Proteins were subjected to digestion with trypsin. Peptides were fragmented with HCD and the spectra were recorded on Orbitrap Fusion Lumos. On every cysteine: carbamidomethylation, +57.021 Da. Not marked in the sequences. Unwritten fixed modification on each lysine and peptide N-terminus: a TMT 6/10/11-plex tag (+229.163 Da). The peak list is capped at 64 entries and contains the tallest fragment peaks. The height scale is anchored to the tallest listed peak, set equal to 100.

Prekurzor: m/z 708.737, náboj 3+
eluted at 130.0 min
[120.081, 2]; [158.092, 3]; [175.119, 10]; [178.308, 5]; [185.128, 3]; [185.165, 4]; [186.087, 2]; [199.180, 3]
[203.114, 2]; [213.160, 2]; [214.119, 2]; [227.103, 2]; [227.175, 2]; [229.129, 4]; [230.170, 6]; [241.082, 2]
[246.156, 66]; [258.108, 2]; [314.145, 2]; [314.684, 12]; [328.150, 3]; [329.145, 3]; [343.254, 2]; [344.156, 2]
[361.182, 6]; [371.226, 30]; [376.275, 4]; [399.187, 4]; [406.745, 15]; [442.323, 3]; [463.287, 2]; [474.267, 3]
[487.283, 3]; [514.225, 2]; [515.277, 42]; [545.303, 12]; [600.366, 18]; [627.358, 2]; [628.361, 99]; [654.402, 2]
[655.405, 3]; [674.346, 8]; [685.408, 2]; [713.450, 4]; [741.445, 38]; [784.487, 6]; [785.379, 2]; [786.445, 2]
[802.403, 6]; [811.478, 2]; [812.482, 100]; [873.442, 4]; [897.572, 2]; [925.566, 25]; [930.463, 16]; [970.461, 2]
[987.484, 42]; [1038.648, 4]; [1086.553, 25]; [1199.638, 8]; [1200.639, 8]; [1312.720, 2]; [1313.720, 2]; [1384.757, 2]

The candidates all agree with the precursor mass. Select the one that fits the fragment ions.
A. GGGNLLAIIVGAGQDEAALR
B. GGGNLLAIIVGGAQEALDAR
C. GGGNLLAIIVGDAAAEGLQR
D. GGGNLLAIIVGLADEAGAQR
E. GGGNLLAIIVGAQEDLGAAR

Option B. Per candidate, the matched b and y ions number 14 for A, 19 for B, 12 for C, 12 for D and 13 for E.

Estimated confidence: 0.99
Peak assignments: 158.092 -> y1-17 | 175.119 -> y1 | 185.128 -> internal LA | 185.165 -> internal IV-28 | 186.087 -> internal GGA | 199.180 -> internal LL-28 | 213.160 -> internal IV | 214.119 -> internal VGG | 227.175 -> internal LL | 229.129 -> y2-17 | 230.170 -> tag ion | 246.156 -> y2 | 258.108 -> internal QE | 314.145 -> internal GGAQ | 329.145 -> internal AQE | 344.156 -> y3-17 | 361.182 -> y3 | 474.267 -> y4 | 487.283 -> a4 | 515.277 -> b4 | 545.303 -> y5 | 600.366 -> a5 | 628.361 -> b5 | 674.346 -> y6 | 713.450 -> a6 | 741.445 -> b6 | 784.487 -> a7 | 785.379 -> y7-17 | 802.403 -> y7 | 812.482 -> b7 | 873.442 -> y8 | 897.572 -> a8 | 925.566 -> b8 | 930.463 -> y9 | 970.461 -> y10-17 | 987.484 -> y10 | 1038.648 -> b9 | 1086.553 -> y11 | 1199.638 -> y12 | 1200.639 -> y12 13C | 1312.720 -> y13 | 1313.720 -> y13 13C